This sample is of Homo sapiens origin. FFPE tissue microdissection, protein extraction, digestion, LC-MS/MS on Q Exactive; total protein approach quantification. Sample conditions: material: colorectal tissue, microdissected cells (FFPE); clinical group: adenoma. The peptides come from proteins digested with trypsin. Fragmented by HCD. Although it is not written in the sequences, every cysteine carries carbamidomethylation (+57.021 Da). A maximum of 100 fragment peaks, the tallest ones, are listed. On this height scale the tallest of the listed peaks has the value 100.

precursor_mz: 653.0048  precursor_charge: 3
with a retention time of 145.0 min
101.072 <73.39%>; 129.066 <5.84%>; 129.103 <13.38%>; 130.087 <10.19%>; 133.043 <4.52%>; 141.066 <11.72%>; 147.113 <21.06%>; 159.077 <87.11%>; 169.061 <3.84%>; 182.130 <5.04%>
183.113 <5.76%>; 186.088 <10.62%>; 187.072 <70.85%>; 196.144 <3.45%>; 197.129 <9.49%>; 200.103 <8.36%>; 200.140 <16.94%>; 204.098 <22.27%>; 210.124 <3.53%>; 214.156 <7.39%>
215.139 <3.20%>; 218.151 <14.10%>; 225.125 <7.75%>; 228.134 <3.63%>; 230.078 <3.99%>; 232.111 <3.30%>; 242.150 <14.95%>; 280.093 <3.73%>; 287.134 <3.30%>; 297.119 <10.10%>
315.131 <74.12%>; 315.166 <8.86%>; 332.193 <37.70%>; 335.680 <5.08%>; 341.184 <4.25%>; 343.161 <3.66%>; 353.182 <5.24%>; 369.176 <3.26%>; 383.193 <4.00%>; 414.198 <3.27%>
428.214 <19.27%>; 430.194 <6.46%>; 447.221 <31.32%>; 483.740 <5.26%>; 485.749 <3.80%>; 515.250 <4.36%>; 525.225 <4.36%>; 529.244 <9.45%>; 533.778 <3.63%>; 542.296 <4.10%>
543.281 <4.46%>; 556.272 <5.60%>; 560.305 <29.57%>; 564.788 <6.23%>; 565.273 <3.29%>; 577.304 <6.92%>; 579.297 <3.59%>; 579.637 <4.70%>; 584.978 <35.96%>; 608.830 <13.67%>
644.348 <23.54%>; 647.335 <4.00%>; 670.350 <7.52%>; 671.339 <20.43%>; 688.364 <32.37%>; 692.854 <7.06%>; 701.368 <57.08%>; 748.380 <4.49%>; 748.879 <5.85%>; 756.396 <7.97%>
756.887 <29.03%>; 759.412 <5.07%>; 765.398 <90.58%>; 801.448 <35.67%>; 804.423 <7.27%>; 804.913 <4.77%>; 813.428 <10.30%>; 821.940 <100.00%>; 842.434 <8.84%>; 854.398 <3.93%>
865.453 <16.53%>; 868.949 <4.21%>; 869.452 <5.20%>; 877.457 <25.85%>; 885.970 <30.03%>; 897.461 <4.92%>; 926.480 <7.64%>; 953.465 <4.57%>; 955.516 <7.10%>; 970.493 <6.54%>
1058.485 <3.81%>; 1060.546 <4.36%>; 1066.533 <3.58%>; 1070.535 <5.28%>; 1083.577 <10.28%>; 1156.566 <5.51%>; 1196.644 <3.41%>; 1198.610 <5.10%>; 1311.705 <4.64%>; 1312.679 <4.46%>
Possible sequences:
#1 DAQLQNARCVLQIDNAK [99%]
Theoretical neutral mass: 1955.9847 Da
Precursor error: +4.0 ppm
Neutral mass: 1955.993 Da
Order taken from the database: D1-A2
Peak identities:
101.072: imm(Q)
129.103: y1-H2O
130.087: y1-NH3
133.043: imm(C(cam))
147.113: y1
159.077: a2
169.061: b2-H2O
186.088: NA internal
187.072: b2
200.103: AQ internal
200.140: y2-H2O
214.156: QL-CO internal
218.151: y2
230.078: DN internal
242.150: QL internal
287.134: a3
297.119: b3-H2O
315.131: b3
315.166: y3-NH3
332.193: y3
335.680: y6-H2O 2+
343.161: IDN internal
414.198: IDNA internal
428.214: b4
430.194: y4-NH3
447.221: y4
529.244: b9 2+
542.296: y5-H2O
543.281: y5-NH3
556.272: b5
560.305: y5
608.830: y10 2+
644.348: y11 2+
670.350: y6-H2O
671.339: y6-NH3
688.364: y6
692.854: y12-NH3 2+
701.368: y12 2+
756.396: y13-H2O 2+
756.887: y13-NH3 2+
765.398: y13 2+
801.448: y7
813.428: y14-NH3 2+
821.940: y14 2+
877.457: y15-NH3 2+
885.970: y15 2+
897.461: b8
1060.546: y9
1156.566: b10